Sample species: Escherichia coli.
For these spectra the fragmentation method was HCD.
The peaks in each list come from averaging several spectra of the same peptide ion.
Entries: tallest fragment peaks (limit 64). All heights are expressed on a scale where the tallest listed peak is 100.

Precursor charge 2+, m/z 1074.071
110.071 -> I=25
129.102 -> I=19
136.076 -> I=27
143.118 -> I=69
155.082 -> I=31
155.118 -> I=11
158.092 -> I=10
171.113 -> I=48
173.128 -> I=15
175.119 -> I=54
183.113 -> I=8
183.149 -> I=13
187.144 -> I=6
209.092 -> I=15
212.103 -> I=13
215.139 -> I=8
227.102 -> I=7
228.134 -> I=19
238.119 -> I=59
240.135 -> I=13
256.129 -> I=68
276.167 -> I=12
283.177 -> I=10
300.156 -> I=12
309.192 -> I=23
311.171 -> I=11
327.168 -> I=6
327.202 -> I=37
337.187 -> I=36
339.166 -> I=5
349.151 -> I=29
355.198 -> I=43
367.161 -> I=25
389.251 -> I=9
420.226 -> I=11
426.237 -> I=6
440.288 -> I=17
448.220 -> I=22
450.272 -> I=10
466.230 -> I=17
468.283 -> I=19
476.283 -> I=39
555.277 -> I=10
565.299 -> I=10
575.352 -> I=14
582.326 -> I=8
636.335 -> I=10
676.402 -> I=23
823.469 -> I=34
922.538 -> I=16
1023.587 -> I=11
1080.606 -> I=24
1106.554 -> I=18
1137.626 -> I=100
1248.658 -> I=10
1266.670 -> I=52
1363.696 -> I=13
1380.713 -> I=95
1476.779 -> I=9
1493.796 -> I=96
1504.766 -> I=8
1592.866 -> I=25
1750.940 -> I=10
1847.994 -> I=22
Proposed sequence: AVEPGTVLNEGGTVFTVSLTR [99%]
Modifications: none | Monoisotopic mass: 2146.1270 Da | Intensity explained: 75% | Cleavages seen: 18 of 20 | From protein: UPF0194 membrane protein YbhG (ybhG, P75777) | Taxon: Escherichia coli | Stretches of unproven order: A1-V2, G5-T6
Assignments: 175.12 [y1], 276.17 [y2], 389.25 [y3], 476.28 [y4], 575.35 [y5], 676.40 [y6], 823.47 [y7], 922.54 [y8], 1023.59 [y9], 1080.61 [y10], 1137.63 [y11], 1266.67 [y12], 1380.71 [y13], 1493.80 [y14], 1592.87 [y15], 1750.94 [y17], 1847.99 [y18], 171.11 [b2], 300.16 [b3], 555.28 [b6], 158.09 [y1-NH3], 1248.66 [y12-H2O], 1363.70 [y13-NH3], 1476.78 [y14-NH3], 636.34 [b7-H2O], 1106.55 [b12-H2O], 143.12 [a2], 155.08 [PG internal], 187.14 [LT-CO internal], 209.09 [EP-H2O internal], 215.14 [LT internal], 227.10 [EP internal], 228.13 [LN internal], 238.12 [PGT-H2O internal], 256.13 [PGT internal], 327.20 [VLN internal], 355.20 [PGTV internal], 468.28 [PGTVL internal], 582.33 [PGTVLN internal]